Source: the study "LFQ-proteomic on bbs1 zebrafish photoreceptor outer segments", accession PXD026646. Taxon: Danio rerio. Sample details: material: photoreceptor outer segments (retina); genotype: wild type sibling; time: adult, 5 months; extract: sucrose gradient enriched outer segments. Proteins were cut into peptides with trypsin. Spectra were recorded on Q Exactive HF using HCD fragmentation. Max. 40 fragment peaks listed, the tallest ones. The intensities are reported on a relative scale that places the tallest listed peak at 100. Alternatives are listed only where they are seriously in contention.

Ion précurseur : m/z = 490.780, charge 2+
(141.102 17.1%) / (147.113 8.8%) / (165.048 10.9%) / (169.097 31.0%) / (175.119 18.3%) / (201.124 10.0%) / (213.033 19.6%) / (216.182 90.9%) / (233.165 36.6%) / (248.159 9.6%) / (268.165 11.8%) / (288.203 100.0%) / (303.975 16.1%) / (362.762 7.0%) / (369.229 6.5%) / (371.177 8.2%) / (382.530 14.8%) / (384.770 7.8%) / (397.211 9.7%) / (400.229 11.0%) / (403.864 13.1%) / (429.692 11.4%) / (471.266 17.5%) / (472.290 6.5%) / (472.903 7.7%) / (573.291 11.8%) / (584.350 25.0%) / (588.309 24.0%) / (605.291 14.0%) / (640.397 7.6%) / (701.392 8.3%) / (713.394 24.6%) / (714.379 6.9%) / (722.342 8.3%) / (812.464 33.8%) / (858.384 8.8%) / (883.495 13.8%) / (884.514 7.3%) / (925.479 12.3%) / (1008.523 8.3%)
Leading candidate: PAVEIAPQR
Assignment confidence: near certain, 99%
Other possibilities: none in contention
Monoisotopic mass: 979.5451 Da
Share of listed intensity explained: 30%
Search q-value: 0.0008
Protein match: Microtubule-associated protein RP/EB family member 1 (mapre1b, A0A8M2B926)
Location: 167-175
Species: Danio rerio
Residues whose order the peaks leave open: P7-Q8
Fragment ions: a(2) 141.10; b(2) 169.10; y(1) 175.12; b(3) 268.17; b(4) 397.21; y(3) 400.23; y(4) 471.27; y(5) 584.35; y(6) 713.39; y(7) 812.46; y(8) 883.50